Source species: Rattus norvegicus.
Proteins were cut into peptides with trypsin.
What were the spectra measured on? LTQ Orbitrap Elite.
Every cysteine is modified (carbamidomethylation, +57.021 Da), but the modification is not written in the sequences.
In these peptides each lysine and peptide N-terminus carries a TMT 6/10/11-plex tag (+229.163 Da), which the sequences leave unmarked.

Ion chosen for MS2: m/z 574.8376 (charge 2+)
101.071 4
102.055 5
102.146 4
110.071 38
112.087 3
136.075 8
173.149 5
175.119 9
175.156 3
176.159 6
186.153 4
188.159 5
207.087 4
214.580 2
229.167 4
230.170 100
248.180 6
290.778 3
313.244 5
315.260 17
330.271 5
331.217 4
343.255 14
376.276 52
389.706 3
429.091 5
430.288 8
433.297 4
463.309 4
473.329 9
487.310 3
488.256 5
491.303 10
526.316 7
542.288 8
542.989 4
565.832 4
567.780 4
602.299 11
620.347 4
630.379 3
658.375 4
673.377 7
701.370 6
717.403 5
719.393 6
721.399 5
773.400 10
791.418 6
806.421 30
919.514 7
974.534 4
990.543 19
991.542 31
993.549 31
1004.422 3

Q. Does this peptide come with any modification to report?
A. Nope.

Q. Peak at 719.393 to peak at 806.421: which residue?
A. The two peaks differ by 87.028; this matches serine (S), residue mass 87.032.

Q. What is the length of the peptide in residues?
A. The peptide has 7 residues.

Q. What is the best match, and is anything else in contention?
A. ISGGNDK (confidence 99%)

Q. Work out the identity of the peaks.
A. {"tag ion": 230.170, "a1": 315.260, "b1": 343.255, "y1": 376.276, "b2": 430.288, "b3": 487.310, "y2": 491.303, "b4-H2O": 526.316, "prec-H2O++": 565.832, "a5": 630.379, "b5": 658.375, "y5": 719.393, "b6": 773.400, "y6": 806.421}

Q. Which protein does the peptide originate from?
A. Small ribosomal subunit protein eS6 (Rps6, P62755), residues 52 to 58; the same sequence is also encoded elsewhere (other genes: 2).

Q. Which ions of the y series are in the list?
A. y1, y2, y5 and y6.